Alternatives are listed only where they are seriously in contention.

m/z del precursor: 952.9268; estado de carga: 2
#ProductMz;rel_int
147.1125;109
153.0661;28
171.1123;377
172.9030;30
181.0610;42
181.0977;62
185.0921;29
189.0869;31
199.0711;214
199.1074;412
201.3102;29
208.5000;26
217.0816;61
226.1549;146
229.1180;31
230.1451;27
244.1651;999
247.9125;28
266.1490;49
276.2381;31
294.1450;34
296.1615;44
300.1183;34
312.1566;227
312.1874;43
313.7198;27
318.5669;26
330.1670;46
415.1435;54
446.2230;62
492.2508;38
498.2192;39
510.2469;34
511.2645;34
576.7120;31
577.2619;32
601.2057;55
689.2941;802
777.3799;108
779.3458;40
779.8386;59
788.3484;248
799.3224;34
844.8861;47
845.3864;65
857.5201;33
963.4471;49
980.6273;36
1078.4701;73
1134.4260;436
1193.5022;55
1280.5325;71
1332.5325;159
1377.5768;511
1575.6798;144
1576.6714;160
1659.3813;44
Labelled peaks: 244.1651 y2 | 689.2941 y13²⁺ | 1377.5768 y13 | 199.1074 int(PT) | 171.1123 int(PT-CO) | 788.3484 y15²⁺ | 312.1566 b3-H2O | 199.0711 b2-H2O | 1576.6714 y15 iso1 | 226.1549 y2-H2O | 1575.6798 y15 | 147.1125 y1 | 777.3799 y7 | 1078.4701 y10 | 1280.5325 y12 | 845.3864 y16²⁺ iso1 | 446.2230 y4 | 181.0977 int(PT-H2O) | 217.0816 b2 | 779.8386 y15-NH3²⁺ | 1193.5022 y11 | 601.2057 int(PSDDAD) | 415.1435 int(PSDD) | 963.4471 y9 | 844.8861 y16²⁺ | 330.1670 b3 | 296.1615 int(PTP) | 779.3458 y15-H2O²⁺ | 498.2192 int(PTPSD) | 300.1183 int(PSD) | 577.2619 y5 | 189.0869 a2 | 185.0921 int(PS)
Leading candidate: ESLPTPSDDADSLMSDPK, 99%
Monoisotopic mass: 1903.8357 Da; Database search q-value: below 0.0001; Order taken from the database: E1-S2, P4-T5, A10-D11, S12-L13, S15-D16

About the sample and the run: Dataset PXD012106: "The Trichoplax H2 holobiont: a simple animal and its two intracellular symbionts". The sample under study is from Trichoplax sp. H2. The sample: material: whole animals. Peptides were generated by digestion with trypsin. Acquisition details: instrument Q Exactive, fragmentation HCD.